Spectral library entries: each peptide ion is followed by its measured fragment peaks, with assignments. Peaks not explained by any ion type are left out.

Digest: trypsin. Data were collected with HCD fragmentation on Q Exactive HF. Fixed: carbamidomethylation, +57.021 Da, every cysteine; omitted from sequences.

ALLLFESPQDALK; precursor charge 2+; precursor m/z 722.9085
120.081	88	imm(F)
130.087	46	y1-NH3+
147.113	44	y1+
157.134	305	a2+
185.129	754	b2+
199.180	152	int. LL-CO
227.175	167	int. LL
298.212	999	b3+
300.155	84	int. DAL
331.234	75	y3+
383.302	53	a4+
411.294	148	b4+
446.259	38	y4+
671.374	284	y6+
758.405	297	y7+
887.447	341	y8+
1034.516	579	y9+
Confidence: 0.99

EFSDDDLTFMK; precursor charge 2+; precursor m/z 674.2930
120.081	516	imm(F)
129.103	289	y1-H2O+
130.087	201	y1-NH3+
147.113	518	y1+
203.067	120	int. SD
249.123	999	a2+
259.107	346	b2-H2O+
277.119	209	b2+
278.153	340	y2+
318.091	68	int. SDD
346.140	87	b3-H2O+
425.222	318	y3+
461.171	73	b4-H2O+
526.273	448	y4+
639.354	212	y5+
754.375	231	y6+
869.412	399	y7+
984.437	334	y8+
1071.469	640	y9+
Confidence: 0.99

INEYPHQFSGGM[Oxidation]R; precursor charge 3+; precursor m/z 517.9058
101.071	136	imm(Q)
110.072	151	imm(H)
120.081	106	imm(F)
136.076	999	imm(Y)
175.119	558	y1+
211.107	108	b2-NH3+
228.134	171	b2+
363.179	110	int. PHQ
407.157	128	int. NEY
436.205	123	y4+
468.213	403	y8++
508.230	170	y9-NH3++
589.273	97	y10-H2O++
598.266	99	y10++
606.300	314	y6-CH4SO+
670.300	427	y6+
687.810	149	y12-CH4SO++
711.289	89	y12-NH3++
719.813	384	y12++
734.364	294	y7-CH4SO+
798.357	326	y7+
968.475	170	y9-CH4SO+
1032.475	312	y9+
Confidence: 0.99

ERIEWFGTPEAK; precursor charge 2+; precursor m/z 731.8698
120.081	40	imm(F)
129.102	399	y1-H2O+
130.086	176	y1-NH3+
147.113	357	y1+
200.140	46	y2-H2O+
218.150	995	y2+
227.102	235	int. PE
269.124	175	b2-NH3+
286.149	47	b2+
298.138	198	int. PEA
444.244	999	y4+
510.262	44	b4-H2O+
528.278	191	b4+
545.292	63	y5+
602.314	159	y6+
667.349	164	y11++
714.357	171	b5+
722.865	608	parent-H2O++
861.422	181	b6+
918.435	102	b7+
1001.480	95	b8-H2O+
1019.497	636	b8+
1245.583	531	b10+
1316.634	313	b11+
Confidence: 0.99